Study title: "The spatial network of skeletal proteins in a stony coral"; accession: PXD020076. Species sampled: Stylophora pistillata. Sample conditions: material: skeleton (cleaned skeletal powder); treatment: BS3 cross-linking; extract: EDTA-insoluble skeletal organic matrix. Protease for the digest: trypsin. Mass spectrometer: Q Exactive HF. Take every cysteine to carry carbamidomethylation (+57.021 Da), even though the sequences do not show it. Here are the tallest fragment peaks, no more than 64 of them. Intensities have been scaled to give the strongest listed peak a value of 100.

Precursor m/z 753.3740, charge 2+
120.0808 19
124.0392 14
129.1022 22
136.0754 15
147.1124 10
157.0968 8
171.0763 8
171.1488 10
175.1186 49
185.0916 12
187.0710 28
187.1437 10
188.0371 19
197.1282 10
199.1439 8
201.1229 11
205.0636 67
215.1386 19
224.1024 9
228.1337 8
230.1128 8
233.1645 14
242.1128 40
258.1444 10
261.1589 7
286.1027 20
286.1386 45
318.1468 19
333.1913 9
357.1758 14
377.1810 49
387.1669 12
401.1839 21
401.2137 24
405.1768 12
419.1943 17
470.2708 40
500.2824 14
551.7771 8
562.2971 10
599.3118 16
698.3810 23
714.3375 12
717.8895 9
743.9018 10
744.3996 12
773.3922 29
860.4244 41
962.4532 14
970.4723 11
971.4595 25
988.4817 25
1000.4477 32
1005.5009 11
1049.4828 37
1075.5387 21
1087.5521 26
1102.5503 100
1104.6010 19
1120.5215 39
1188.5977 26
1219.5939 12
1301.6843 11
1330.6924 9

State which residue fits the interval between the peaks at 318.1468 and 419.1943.
With a residue mass of 101.0477, threonine (T) matches the gap of 101.0475.

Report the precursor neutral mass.
It comes to 1504.733 Da, via (m/z − 1.00728) × 2.

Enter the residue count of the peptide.
It has 13 residues.

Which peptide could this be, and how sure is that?
GM(ox)ITVQSPNTQWK
Conf.: 99%

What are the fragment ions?
mz,ion
129.1022,y(1)-18
147.1124,y(1)
205.0636,b(2)
318.1468,b(3)
333.1913,y(2)
401.1839,b(4)-18
419.1943,b(4)
562.2971,y(4)
773.3922,y(6)
860.4244,y(7)
970.4723,y(8)-18
971.4595,y(8)-17
988.4817,y(8)
1087.5521,y(9)
1188.5977,y(10)
1301.6843,y(11)

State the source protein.
MAM and LDL-receptor class A domain-containing protein 1 (MALRD1, A0A2B4S394), residues 4991 to 5003; number of other genes with the same peptide: 1.